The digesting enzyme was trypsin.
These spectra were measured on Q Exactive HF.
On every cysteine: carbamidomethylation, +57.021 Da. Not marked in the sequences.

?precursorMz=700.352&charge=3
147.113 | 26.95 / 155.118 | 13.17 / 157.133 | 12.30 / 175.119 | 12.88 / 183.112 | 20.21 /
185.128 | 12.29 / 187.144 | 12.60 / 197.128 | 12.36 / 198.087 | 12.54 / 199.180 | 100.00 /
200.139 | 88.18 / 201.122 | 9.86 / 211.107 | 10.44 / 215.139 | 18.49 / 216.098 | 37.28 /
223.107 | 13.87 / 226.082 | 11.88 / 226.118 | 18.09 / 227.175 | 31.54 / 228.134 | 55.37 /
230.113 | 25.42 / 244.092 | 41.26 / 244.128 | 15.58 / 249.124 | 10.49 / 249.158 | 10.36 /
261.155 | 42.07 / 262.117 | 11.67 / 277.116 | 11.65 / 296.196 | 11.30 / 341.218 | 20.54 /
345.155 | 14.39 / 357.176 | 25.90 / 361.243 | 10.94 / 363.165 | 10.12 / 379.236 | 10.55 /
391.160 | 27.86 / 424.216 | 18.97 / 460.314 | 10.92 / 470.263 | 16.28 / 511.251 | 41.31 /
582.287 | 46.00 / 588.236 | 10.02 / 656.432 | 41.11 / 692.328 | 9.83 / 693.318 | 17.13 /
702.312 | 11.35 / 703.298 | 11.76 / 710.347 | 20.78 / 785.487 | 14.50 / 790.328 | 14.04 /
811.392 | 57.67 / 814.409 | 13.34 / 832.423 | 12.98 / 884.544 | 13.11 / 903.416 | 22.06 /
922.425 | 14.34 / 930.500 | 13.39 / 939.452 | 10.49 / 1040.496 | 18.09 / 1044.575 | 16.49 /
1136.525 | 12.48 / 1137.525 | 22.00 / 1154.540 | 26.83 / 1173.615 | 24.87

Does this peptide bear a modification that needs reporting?
No reportable modification.

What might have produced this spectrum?
IINEFNTLNTQTQASYNK
Match probability: 99%
Could also be: none

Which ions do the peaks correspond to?
147.113 [y1]; 261.155 [y2]; 424.216 [y3]; 511.251 [y4]; 582.287 [y5]; 710.347 [y6]; 811.392 [y7]; 939.452 [y8]; 1040.496 [y9]; 1154.540 [y10]; 227.175 [b2]; 341.218 [b3]; 470.263 [b4]; 832.423 [b7]; 244.128 [y2-NH3]; 693.318 [y6-NH3]; 922.425 [y8-NH3]; 1136.525 [y10-H2O]; 1137.525 [y10-NH3]; 814.409 [b7-H2O]; 199.180 [a2]; 187.144 [internal TL-CO]; 197.128 [internal TL-H2O]; 198.087 [internal NT-H2O]; 200.139 [internal IN-CO]; 215.139 [internal TL]; 216.098 [internal NT]; 226.082 [internal NE-H2O]; 228.134 [internal IN]; 230.113 [internal TQ]; 244.092 [internal NE]; 249.124 [internal EF-CO]; 262.117 [internal FN]; 277.116 [internal EF]; 345.155 [internal FNT-H2O]; 357.176 [internal INE]; 363.165 [internal FNT]; 391.160 [internal NEF]

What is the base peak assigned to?
At m/z 199.180: a2, corresponding to the first 2 residues (II), charge 1+, minus CO.

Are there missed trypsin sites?
No, none.

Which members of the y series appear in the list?
y1, y2, y3, y4, y5, y6, y7, y8, y9 and y10.